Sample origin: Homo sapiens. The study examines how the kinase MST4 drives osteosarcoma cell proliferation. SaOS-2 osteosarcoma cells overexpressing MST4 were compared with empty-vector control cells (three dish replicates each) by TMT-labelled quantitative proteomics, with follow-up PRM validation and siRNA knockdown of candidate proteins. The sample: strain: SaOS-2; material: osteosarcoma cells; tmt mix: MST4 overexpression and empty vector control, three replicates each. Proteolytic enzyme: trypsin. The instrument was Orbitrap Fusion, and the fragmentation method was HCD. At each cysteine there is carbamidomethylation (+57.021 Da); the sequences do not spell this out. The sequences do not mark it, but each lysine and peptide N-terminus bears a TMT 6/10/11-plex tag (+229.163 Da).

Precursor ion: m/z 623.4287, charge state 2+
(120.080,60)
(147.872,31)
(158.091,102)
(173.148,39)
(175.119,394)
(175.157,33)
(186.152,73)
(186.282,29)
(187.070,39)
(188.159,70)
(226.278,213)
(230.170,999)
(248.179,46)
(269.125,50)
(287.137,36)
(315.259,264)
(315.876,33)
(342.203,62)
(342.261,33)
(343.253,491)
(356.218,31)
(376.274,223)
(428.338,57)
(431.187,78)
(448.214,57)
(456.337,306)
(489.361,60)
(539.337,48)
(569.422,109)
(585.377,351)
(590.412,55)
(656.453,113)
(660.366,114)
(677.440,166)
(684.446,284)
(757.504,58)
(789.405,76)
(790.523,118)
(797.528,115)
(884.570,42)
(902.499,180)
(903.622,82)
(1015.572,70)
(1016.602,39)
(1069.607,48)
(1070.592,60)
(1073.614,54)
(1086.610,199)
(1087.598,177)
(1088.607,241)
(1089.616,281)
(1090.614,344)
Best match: LILSTLK
Posterior probability: 0.30
Next best: LIISTLK (prob. 0.30); ILLSTLK (prob. 0.30)
These differ only by I and L, which have the same mass.
Observed mass: 1244.843 Da
Peak assignments, taking the likeliest candidate: 230.17 is cleaved tag, 315.26 is a1, 343.25 is b1, 376.27 is y1, 428.34 is a2, 456.34 is b2, 489.36 is y2, 569.42 is b3, 590.41 is y3, 656.45 is b4, 677.44 is y4, 757.50 is b5, 790.52 is y5